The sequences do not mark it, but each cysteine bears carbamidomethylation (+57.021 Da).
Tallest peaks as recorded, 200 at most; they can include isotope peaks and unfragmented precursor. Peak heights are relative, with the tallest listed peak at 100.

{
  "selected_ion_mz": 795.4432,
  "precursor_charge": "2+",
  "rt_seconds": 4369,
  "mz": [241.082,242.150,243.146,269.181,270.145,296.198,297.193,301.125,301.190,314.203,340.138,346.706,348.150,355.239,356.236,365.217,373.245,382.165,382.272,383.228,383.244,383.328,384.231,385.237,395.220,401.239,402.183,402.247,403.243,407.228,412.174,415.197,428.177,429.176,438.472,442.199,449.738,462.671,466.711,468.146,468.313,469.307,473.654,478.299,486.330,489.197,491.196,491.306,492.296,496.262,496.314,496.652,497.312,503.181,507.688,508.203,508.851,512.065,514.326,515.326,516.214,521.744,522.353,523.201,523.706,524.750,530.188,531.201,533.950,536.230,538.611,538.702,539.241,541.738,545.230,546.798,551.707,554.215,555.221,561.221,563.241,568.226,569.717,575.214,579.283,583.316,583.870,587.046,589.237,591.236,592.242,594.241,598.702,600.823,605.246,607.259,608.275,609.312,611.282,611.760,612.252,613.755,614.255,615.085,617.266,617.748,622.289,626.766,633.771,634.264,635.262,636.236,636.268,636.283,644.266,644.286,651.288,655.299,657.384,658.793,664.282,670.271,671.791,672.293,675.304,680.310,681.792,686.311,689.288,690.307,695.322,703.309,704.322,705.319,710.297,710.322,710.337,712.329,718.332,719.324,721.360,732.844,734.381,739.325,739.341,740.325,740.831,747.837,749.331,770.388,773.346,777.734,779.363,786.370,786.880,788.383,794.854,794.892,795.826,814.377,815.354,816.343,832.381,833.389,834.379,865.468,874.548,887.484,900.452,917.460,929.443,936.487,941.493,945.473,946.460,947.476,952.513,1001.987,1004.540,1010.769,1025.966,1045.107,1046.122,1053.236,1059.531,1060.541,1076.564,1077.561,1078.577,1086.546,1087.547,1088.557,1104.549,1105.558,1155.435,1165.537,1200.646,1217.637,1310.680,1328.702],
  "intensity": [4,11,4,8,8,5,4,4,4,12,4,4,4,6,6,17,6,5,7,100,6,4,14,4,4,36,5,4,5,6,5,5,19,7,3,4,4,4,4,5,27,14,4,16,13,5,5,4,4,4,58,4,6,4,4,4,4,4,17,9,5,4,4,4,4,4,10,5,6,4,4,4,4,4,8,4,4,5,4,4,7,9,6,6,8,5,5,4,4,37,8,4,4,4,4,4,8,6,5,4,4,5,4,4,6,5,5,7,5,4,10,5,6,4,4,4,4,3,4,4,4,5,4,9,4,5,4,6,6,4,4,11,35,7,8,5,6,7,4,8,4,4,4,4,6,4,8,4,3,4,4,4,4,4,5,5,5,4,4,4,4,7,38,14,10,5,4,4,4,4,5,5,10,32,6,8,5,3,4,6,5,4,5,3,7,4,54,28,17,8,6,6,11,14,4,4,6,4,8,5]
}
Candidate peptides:
1. SLLSIPNTDYIQLL (prob. 0.99)
Chemical formula: C73H120N16O23
Intensity explained: 33%
Cleavages seen: 7 of 13
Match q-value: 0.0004
Taxon: Homo sapiens
Neutral mass: 1588.872 Da
Stretches of unproven order: S1-L3, P6-N7, T8-D9, Q12-L14
Labelled peaks: 373.245 (y3+); 486.330 (y4+); 865.468 (y7+); 1076.564 (y9+); 314.203 (b3+); 401.239 (b4+); 514.326 (b5+); 941.493 (b9+); 1104.549 (b10+); 1217.637 (b11+); 469.307 (y4-NH3+); 1059.531 (y9-NH3+); 296.198 (b3-H2O+); 383.228 (b4-H2O+); 496.314 (b5-H2O+); 1086.546 (b10-H2O+); 428.177 (internal PNTD); 704.322 (internal PNTDYI); 384.231 (b4-H2O+ 13C); 385.237 (b4-H2O+ 13C2); 515.326 (b5+ 13C); 705.319 (internal PNTDYI 13C); 1060.541 (y9-NH3+ 13C); 1077.561 (y9+ 13C); 1087.547 (b10-H2O+ 13C); 1088.557 (b10-H2O+ 13C2); 1105.558 (b10+ 13C)

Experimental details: The sample comes from Homo sapiens. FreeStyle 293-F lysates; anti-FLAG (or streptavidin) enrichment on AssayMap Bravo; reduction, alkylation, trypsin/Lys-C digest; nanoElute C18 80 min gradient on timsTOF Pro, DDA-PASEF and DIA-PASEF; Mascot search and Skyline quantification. The sample: strain: FreeStyle 293-F; material: cells; treatment: glucagon (1-29); dose: 1 µM; time: 10 min. Enzyme used for proteolysis: trypsin.